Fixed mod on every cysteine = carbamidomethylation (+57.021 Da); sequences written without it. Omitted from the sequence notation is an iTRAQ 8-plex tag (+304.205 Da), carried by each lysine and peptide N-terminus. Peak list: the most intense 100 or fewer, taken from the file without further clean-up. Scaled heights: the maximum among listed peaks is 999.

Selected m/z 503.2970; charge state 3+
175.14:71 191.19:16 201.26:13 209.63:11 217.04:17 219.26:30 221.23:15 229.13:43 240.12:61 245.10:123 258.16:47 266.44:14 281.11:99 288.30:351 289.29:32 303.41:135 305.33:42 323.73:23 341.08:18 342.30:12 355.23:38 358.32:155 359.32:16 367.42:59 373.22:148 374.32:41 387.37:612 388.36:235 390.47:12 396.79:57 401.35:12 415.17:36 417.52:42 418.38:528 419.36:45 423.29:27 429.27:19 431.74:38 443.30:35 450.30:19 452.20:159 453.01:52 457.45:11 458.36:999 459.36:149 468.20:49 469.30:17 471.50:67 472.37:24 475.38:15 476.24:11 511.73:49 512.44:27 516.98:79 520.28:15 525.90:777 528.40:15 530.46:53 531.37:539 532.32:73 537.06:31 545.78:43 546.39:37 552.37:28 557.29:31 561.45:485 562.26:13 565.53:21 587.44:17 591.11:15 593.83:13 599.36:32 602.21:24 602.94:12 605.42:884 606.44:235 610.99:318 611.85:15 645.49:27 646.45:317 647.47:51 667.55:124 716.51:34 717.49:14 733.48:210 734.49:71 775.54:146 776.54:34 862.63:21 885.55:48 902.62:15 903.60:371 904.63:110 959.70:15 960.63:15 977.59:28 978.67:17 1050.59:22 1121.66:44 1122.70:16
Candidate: LLDEQFAVLR
Posterior probability: 99%
Other candidates: none close
Formula: C62[13C]7H114N17[15N]O19; Precursor mass error: -1.4 ppm; Matched intensity: 78%; Bonds covered: 9 of 9; Neutral mass: 1506.869 Da
Explained peaks: 458.36 is y4; 605.42 is y5; 525.90 is b6++; 387.37 is y3; 531.37 is b2; 418.38 is b1; 561.45 is b7++; 903.60 is b5; 288.30 is y2; 610.99 is b8++; 646.45 is b3; 606.44 is y5 M+1; 733.48 is y6; 452.20 is b5++; 459.36 is y4 M+1; 775.54 is b4; 303.41 is y5++; 667.55 is b9++; 904.63 is b5 M+1; 532.32 is b2 M+1; 175.14 is y1; 734.49 is y6 M+1; 367.42 is y6++; 647.47 is b3 M+1; 885.55 is b5-H2O; 419.36 is b1 M+1; 1121.66 is b7; 545.78 is y9++; 431.74 is y7++; 716.51 is y6-NH3; 776.54 is b4 M+1; 977.59 is y8; 552.37 is b7-H2O++; 1050.59 is b6; 862.63 is y7; 978.67 is y8 M+1; 1122.70 is b7 M+1; 717.49 is y6-NH3 M+1

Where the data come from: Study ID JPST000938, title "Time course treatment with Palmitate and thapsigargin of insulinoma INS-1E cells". Sampled organism(s): Rattus rattus. Experimental condition: material: INS-1E insulinoma cells; strain: INS-1E. The protease here was trypsin. Peptides were fragmented with CID and the spectra were recorded on LTQ Orbitrap Velos. Fragment tolerance: 0.5 m/z.